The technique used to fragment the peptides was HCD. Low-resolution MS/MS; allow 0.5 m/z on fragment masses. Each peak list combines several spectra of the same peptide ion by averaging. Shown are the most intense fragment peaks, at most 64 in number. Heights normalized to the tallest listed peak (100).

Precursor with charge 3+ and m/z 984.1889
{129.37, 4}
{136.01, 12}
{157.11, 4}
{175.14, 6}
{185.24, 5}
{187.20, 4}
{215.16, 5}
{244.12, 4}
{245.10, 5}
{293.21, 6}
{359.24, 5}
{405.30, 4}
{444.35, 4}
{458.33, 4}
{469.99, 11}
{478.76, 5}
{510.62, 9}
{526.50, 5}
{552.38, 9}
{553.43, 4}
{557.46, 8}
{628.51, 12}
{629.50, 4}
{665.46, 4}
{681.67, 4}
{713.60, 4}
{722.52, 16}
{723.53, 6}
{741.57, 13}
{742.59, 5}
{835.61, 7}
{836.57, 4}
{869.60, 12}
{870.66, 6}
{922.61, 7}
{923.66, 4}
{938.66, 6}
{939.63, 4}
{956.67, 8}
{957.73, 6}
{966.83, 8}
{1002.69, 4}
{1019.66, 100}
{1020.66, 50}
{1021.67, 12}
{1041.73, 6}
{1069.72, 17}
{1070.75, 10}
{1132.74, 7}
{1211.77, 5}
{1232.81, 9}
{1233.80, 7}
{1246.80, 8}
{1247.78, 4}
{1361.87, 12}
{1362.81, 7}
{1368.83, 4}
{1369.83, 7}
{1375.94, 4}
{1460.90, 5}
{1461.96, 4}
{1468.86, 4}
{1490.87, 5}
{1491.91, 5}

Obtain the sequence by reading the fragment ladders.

A precursor at m/z 984.1889 with charge 3+ means a neutral mass of 2949.545 Da.

Take water plus a proton (19.018) as the start and read the y series from the C-terminus:
y1 175.14: +156.12 = R
y3 405.30: +230.16 = a gap that could be D + D, or E + T, or M + V
y4 552.38: +147.08 = F
y5 665.46: +113.08 = L/I
y6 722.52: +57.06 = G
y7 835.61: +113.09 = L/I
y8 922.61: +87.00 = S
y9 1019.66: +97.05 = P
y10 1132.74: +113.08 = L/I
y11 1246.80: +114.06 = N
y12 1375.94: +129.14 = E
y13 1490.87: +114.93 = D
From the last y ion to the intact peptide (MH+): 1459.68 = residues left unassigned

Stepping through the b ions from the N-terminus, beginning from a proton (1.007):
b? 444.35: +443.34 = residues left unassigned
b? 557.46: +113.11 = L/I
b? 628.51: +71.05 = A
b? 741.57: +113.06 = L/I
b? 869.60: +128.03 = K/Q
b? 956.67: +87.07 = S
b? 1069.72: +113.05 = L/I
b? 1232.81: +163.09 = Y
b? 1361.87: +129.06 = E
b? 1460.90: +99.03 = V

What the steps support is <443.34>LAL(K/Q)SLYEVDENLPSLGLF<230.16>R; they leave the rest open. Leu and Ile weigh the same, so both are written L.

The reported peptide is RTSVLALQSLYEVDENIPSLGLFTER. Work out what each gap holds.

Gap 443.34 -> RTSV (443.249)
Gap 230.16 -> TE (230.090)
Its calculated mass is 2949.545 Da, and the precursor gives 2949.545.

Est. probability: 99%
Fragment matches: y1 175.14 | y3 405.30 | y4 552.38 | y5 665.46 | y6 722.52 | y7 835.61 | y8 922.61 | y9 1019.66 | y9^2+ 510.62 | y10 1132.74 | y11 1246.80 | y12 1375.94 | y13 1490.87 | b4 444.35 | b5 557.46 | b6 628.51 | b7 741.57 | b8 869.60 | b9 956.67 | b10 1069.72 | b11 1232.81 | b12 1361.87 | b12^2+ 681.67 | b13 1460.90 | b17^2+ 966.83 | y9-NH3 1002.69 | b9-H2O 938.66 | b9-H2O^2+ 469.99 | a7 713.60 | imm(Y) 136.01 | y4 iso1 553.43 | b6 iso1 629.50 | b7 iso1 742.59 | y7 iso1 836.57 | b8 iso1 870.66 | y8 iso1 923.66 | y9 iso1 1020.66 | b10 iso1 1070.75 | b11 iso1 1233.80 | y11 iso1 1247.78 | b12 iso1 1362.81 | b13 iso1 1461.96 | y13 iso1 1491.91